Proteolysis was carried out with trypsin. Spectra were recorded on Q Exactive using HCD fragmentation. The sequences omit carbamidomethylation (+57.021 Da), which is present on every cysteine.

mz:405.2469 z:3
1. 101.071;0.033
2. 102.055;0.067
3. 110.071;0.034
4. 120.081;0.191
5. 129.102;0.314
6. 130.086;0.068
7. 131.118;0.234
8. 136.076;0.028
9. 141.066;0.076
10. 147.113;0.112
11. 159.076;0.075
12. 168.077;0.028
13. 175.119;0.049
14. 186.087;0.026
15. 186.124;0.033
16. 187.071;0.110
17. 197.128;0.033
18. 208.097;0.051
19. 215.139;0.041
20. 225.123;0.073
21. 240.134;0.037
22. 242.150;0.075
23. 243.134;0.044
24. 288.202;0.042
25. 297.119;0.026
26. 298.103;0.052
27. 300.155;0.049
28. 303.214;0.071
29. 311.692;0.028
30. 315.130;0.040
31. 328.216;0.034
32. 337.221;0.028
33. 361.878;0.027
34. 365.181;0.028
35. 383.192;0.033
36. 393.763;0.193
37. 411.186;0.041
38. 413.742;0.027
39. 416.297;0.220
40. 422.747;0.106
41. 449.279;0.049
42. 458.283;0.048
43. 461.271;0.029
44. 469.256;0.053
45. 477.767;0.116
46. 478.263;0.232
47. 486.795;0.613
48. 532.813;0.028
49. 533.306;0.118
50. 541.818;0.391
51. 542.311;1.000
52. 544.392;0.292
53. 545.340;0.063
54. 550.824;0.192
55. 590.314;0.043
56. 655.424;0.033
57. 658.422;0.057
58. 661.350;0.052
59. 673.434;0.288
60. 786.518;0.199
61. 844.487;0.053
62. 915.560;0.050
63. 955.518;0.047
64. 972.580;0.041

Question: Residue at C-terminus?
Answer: That is lysine (K).

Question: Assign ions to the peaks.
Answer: Q immonium at 101.071, E immonium at 102.055, y1-H2O at 129.102, y1-NH3 at 130.086, y1 at 147.113, int GE-CO at 159.076, int QG at 186.087, int GE at 187.071, int EL-CO at 215.139, b2-NH3 at 225.123, b2 at 242.150, int EL at 243.134, int QGE-H2O at 297.119, int GEL at 300.155, y2 at 303.214, int QGE at 315.130, y5-H2O++ at 328.216, y5++ at 337.221, y6++ at 393.763, b4-NH3 at 411.186, y3 at 416.297, y7-H2O++ at 449.279, y7++ at 458.283, y8++ at 486.795, y9-H2O++ at 541.818, y9-NH3++ at 542.311, y4 at 544.392, y9++ at 550.824, y5-H2O at 655.424, y5 at 673.434, y6 at 786.518, y7 at 915.560, y8 at 972.580

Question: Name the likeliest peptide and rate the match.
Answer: {"LQGELEKLRK": "firm"}